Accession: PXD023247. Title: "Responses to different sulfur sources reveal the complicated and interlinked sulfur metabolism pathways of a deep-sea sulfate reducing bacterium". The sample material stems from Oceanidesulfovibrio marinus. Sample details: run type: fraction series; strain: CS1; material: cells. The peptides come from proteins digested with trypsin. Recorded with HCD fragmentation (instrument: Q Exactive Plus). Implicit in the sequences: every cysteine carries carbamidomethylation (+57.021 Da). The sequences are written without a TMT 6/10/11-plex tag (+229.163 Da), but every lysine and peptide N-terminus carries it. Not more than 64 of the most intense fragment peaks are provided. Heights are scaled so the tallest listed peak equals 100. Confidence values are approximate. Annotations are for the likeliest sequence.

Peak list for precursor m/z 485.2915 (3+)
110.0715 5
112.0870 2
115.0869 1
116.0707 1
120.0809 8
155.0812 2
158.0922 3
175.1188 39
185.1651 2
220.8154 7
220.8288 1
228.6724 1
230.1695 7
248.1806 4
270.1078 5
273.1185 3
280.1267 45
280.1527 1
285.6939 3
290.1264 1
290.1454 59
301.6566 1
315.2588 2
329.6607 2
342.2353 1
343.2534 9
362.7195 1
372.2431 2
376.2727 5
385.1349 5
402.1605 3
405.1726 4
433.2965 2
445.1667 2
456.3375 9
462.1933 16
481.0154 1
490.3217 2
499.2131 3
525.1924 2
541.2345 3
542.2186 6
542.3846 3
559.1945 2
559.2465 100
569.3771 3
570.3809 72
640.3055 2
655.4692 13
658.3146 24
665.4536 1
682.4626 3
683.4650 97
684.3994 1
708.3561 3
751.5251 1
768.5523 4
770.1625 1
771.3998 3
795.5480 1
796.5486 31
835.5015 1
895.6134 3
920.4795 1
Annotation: [(175.1188, "y1"), (290.1454, "y2"), (405.1726, "y3"), (462.1933, "y4"), (559.2465, "y5"), (280.1267, "y5²⁺"), (658.3146, "y6"), (329.6607, "y6²⁺"), (771.3998, "y7"), (343.2534, "b1"), (456.3375, "b2"), (570.3809, "b3"), (683.4650, "b4"), (796.5486, "b5"), (895.6134, "b6"), (158.0922, "y1-NH3"), (273.1185, "y2-NH3"), (445.1667, "y4-NH3"), (541.2345, "y5-H2O"), (542.2186, "y5-NH3"), (640.3055, "y6-H2O"), (665.4536, "b4-H2O"), (315.2588, "a1"), (542.3846, "a3"), (655.4692, "a4"), (768.5523, "a5"), (155.0812, "internal PG"), (270.1078, "internal PGD"), (385.1349, "internal PGDD"), (112.0870, "R-NH3 immonium"), (230.1695, "tag ion")]
Proposed peptide: LLNLIVPGDDR (prob. 0.99)
Monoisotopic mass: 1452.8503 Da
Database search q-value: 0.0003
Protein match: Thiamine-monophosphate kinase (thiL, A0A6P1ZH12)
Organism: Oceanidesulfovibrio marinus
Cleavage: one end was not made by the enzyme
Residues whose order the peaks leave open: none